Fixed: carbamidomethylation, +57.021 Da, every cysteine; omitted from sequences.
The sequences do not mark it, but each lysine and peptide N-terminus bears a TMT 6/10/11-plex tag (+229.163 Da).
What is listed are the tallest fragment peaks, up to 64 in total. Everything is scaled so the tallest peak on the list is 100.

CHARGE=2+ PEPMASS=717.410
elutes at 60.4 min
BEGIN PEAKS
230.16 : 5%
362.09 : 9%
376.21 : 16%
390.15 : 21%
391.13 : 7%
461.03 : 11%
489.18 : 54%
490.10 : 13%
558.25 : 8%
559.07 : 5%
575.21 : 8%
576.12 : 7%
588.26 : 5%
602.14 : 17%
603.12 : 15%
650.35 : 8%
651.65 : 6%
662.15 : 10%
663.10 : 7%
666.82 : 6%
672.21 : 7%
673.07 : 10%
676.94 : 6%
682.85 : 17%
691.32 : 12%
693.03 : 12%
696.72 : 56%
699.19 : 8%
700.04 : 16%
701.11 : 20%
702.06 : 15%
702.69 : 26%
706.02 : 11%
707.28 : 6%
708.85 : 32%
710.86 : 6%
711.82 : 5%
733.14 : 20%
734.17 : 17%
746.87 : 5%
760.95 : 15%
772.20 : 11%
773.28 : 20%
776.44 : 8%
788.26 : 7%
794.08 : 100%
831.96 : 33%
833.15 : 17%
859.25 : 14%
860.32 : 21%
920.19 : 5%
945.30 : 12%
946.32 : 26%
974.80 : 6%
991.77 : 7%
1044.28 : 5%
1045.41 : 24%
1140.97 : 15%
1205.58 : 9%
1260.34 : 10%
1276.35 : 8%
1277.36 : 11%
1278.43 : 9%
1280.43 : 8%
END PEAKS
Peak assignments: [(362.09, "a1"), (390.15, "b1"), (391.13, "b1 iso1"), (461.03, "a2 or y4-NH3"), (489.18, "b2"), (490.10, "b2 iso1"), (575.21, "y5"), (602.14, "b3"), (662.15, "y6"), (701.11, "b4"), (733.14, "y7"), (772.20, "b5"), (859.25, "b6"), (945.30, "y9"), (1044.28, "y10")]
Peptide call: CVLVASPGFVR, very high, 99%
Mods: only the fixed ones
Chemical formula: C62[13C]4H109N16[15N]O16S
Cleavages seen: 6 of 10
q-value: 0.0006
Protein match: Protein pelota homolog (Pelo, Q80X73)
Measured neutral mass: 1432.805 Da
Order taken from the database: P7-R11

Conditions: Species of origin: Mus musculus. enzyme=trypsin. Fragmentation technique: CID. The fragment scans are low resolution (about ±0.5 m/z).